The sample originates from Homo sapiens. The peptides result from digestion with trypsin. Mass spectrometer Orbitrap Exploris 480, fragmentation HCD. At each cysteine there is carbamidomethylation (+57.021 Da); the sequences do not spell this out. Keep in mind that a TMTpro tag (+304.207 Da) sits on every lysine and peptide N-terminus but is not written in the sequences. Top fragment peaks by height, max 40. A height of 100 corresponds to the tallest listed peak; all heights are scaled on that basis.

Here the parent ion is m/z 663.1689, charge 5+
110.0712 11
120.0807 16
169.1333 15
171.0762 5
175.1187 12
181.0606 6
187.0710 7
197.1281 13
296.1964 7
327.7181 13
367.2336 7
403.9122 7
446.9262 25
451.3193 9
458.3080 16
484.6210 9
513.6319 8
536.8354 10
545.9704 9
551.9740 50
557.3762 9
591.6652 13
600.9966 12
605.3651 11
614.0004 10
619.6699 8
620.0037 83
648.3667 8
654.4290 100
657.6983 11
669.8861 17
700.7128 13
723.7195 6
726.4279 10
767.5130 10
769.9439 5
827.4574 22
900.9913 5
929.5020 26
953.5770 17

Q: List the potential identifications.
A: KTFSHELSDFGLESTAGEIPVVAIR
ID confidence: very high

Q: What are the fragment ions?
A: 175.12 is y1 | 458.31 is y4 | 557.38 is y5 | 654.43 is y6 | 327.72 is y6++ | 767.51 is y7 | 953.58 is y9 | 536.84 is b4++ | 605.37 is b5++ | 403.91 is b5+++ | 669.89 is b6++ | 446.93 is b6+++ | 726.43 is b7++ | 484.62 is b7+++ | 769.94 is b8++ | 513.63 is b8+++ | 827.46 is b9++ | 551.97 is b9+++ | 900.99 is b10++ | 601.00 is b10+++ | 929.50 is b11++ | 620.00 is b11+++ | 657.70 is b12+++ | 700.71 is b13+++ | 169.13 is int(PV-CO) | 187.07 is int(GE) | 197.13 is int(PV) | 296.20 is int(PVV) | 367.23 is int(PVVA) | 110.07 is imm(H) | 120.08 is imm(F)

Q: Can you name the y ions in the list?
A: y1, y4, y5, y6, y7 and y9.

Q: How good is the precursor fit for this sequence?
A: The m/z should be 663.1684 in theory, so the error is +0.7 ppm.